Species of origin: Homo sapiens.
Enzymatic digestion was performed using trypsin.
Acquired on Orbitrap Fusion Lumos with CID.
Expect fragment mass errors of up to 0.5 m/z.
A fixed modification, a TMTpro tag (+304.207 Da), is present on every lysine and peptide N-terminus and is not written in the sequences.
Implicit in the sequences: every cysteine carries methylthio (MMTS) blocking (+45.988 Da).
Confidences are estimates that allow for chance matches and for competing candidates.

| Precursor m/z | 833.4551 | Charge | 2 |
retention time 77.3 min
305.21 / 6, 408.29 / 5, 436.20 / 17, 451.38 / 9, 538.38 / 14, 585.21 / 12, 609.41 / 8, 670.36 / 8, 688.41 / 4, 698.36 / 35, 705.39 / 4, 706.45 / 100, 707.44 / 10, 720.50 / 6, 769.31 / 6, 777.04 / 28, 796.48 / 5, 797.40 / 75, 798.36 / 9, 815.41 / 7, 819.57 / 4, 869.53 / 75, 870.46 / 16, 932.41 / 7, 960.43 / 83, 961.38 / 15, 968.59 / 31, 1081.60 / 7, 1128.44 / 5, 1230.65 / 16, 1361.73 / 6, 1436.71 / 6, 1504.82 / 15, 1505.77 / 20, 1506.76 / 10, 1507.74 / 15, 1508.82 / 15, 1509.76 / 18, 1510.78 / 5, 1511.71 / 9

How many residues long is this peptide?
9 residues long.

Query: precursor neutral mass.
(m/z − 1.00728) × 2 = 1664.896 Da.

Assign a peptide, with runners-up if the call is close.
MCLVYPASK (confidence 0.99)

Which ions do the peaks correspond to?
[(706.45, "y4"), (960.43, "b5"), (869.53, "y5"), (797.40, "b4"), (698.36, "b3"), (968.59, "y6"), (436.20, "b1"), (1230.65, "y8"), (870.46, "y5 M+1"), (961.38, "b5 M+1"), (538.38, "y2"), (585.21, "b2"), (707.44, "y4 M+1"), (451.38, "y1"), (798.36, "b4 M+1"), (670.36, "a3"), (609.41, "y3"), (1081.60, "y7"), (932.41, "a5"), (1128.44, "b7"), (408.29, "a1"), (688.41, "y4-H2O")]

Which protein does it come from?
Cytoskeleton-associated protein 5 (CKAP5, Q14008), residues 1316 to 1324.